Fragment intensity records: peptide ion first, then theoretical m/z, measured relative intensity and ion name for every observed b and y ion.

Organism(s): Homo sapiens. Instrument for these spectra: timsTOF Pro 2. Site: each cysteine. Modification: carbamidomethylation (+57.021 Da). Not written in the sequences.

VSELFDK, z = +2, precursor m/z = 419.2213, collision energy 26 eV
738.367:100 y6
409.208:65 y3
522.292:37 y4
651.335:35 y5
262.140:21 y2
316.150:10 b3

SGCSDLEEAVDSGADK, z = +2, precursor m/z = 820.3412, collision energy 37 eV
305.091:100 b3
891.405:61 y9
592.257:45 y6
507.150:40 b5
620.234:31 b6
762.363:26 y8
749.277:23 b7
390.198:21 y4
1048.425:21 b10
1020.448:20 y10
477.230:19 y5
1248.559:18 y12
1133.532:17 y11
392.123:15 b4
691.326:12 y7
949.357:11 b9
878.320:5 b8

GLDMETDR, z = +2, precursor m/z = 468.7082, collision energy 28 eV
766.304:100 y6
520.236:66 y4
651.277:60 y5
286.140:40 b3
391.194:24 y3
290.146:10 y2
879.388:10 y7

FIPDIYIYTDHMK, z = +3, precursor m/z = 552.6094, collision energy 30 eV
698.334:100 y11 2+
631.287:38 y5
278.153:36 y2
535.752:36 y8 2+
794.350:36 y6
592.294:35 y9 2+
473.239:31 b4
907.434:31 y7
415.212:19 y3
530.239:18 y4
1070.498:17 y8
586.324:9 b5

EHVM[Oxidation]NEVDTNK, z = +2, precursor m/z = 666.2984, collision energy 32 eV
366.177:100 b3
627.255:91 b5
362.203:69 y3
267.109:51 b2
819.384:51 y7
477.230:47 y4
576.299:47 y5
966.420:38 y8
705.341:18 y6